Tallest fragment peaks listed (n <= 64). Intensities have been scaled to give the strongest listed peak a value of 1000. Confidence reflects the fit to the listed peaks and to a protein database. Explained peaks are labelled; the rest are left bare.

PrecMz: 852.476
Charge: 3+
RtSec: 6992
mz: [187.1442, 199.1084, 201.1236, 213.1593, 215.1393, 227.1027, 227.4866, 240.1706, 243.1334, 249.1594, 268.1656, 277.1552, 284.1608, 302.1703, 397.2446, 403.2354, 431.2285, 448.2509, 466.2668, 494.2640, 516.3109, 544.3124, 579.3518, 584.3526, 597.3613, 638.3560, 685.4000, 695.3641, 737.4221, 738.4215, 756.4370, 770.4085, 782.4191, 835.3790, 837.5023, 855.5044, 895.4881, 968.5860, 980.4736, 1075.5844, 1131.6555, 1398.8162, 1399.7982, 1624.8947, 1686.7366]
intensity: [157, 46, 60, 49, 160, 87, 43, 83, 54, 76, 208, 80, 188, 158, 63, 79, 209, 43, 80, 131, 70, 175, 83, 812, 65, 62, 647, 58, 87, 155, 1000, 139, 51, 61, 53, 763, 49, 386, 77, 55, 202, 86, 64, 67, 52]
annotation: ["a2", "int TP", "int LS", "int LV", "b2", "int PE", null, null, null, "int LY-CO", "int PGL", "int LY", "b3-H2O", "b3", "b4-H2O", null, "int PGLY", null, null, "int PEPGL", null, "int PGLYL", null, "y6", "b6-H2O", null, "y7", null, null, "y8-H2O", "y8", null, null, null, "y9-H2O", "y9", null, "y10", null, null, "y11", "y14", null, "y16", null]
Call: TLSLTVSASAPEPGLYLVATPIGAAR
Probability correct: 90%
Theoretical neutral mass: 2554.4007 Da
Intensity explained: 83%
Bonds covered: 10 of 25
Protein's organism: Paracoccus denitrificans
Measured neutral mass: 2554.406 Da

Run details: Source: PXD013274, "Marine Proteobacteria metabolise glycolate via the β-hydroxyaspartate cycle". The analysed material came from Paracoccus denitrificans PD1222. Sample details: strain: PD1222; material: cells; time: mid-exponential phase; extract: SDS lysate, tryptic peptides (SP3). Proteins were digested with trypsin. Acquired on Q Exactive.